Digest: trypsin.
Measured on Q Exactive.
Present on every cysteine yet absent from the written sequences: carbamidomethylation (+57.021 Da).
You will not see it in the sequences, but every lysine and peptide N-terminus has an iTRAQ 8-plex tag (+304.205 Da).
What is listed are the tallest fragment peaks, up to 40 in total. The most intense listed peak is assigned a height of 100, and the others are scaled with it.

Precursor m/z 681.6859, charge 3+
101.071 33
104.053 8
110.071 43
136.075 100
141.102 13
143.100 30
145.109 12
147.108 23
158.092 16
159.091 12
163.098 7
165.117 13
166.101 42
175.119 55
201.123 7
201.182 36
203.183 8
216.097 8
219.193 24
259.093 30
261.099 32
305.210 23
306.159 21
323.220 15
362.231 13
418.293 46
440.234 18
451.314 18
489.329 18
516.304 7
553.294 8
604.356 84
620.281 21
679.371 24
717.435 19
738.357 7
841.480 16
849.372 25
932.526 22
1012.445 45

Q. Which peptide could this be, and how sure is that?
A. IADISQVYTQNAEMR
Conf.: 0.99
Also possible: none

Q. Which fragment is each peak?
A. {"101.07": "Q immonium", "104.05": "M immonium", "136.08": "Y immonium", "158.09": "y1-NH3", "175.12": "y1", "201.12": "internal IS", "216.10": "internal SQ", "305.21": "cleaved tag", "306.16": "y2", "418.29": "b1", "489.33": "b2", "604.36": "b3", "620.28": "y5", "717.44": "b4", "849.37": "y7", "932.53": "b6", "1012.45": "y8"}